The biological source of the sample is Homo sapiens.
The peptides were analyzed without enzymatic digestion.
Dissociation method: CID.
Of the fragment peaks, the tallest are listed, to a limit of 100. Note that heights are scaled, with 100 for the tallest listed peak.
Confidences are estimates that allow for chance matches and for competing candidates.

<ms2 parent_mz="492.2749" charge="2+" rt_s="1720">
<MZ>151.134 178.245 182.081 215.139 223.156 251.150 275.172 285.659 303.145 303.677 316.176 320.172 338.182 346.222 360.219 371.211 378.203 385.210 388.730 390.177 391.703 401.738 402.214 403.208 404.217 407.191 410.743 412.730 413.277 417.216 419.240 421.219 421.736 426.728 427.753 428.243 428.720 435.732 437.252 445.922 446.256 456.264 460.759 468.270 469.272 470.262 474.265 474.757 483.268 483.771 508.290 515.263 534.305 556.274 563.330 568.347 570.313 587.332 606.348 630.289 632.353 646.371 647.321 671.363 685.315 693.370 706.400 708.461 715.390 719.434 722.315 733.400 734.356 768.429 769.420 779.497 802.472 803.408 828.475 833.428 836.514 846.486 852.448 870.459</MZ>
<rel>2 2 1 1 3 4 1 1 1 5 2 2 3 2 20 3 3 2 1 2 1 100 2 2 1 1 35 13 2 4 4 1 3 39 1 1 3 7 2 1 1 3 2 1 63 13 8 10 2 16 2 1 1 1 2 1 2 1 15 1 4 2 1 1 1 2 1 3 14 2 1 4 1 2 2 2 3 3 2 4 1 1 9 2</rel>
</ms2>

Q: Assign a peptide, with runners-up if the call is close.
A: IHPQGIRY
Est. probability: 90%

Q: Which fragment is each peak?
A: b7++ (401.738), y7++ (435.732), y6 (733.400), b2 (251.150), a2 (223.156), y2 (338.182), b7 (802.472), precursor-H2O++ (483.268), y2-H2O (320.172), y7 (870.459), y4 (508.290), b6 (646.371), y1 (182.081)

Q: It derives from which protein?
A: Coagulation factor V (F5, P12259), residues 112 to 119.

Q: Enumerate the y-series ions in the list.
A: y1, y2, y4, y6 and y7.

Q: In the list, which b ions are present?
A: b2, b6 and b7.